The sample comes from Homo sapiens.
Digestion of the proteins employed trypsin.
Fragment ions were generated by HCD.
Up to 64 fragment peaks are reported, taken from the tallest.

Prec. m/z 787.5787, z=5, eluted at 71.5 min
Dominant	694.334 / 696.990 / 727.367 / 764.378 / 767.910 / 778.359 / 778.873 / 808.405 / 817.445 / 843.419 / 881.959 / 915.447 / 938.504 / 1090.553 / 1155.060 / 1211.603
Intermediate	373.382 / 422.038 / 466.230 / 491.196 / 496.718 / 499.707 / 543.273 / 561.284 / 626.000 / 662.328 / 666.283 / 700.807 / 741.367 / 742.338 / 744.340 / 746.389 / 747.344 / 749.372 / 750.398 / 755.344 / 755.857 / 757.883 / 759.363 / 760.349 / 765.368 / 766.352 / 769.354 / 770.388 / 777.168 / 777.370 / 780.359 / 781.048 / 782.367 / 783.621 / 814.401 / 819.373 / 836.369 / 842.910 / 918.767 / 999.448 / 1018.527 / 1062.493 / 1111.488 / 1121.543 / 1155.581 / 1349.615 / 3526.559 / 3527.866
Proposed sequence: EDAVHAM(+15.99)NNLNGTELEGSC(+57.02)LEVTLAKPVDKEQYSR
Confidence in the match: fairly confident
Formula: C164H265N47O61S2
Error: +1.3 ppm
Source protein: RNA-binding protein 47 (RBM47, A0AV96)
Taxon: Homo sapiens
Precursor neutral mass: 3932.857 Da
Residues whose order the peaks leave open: E1-N9, N11-E14, G17-S18, T23-K26, P27-R35
Fragment annotation:
491.20 b9-NH3++
499.71 b9++
561.28 y9++
626.00 y16+++
727.37 y19+++
767.91 y13++
770.39 y20+++
817.45 y14++
881.96 y15++
938.50 y16++
1018.53 y17++
1090.55 y19++
1111.49 b10
1121.54 y9
1155.06 y20++
1211.60 y21++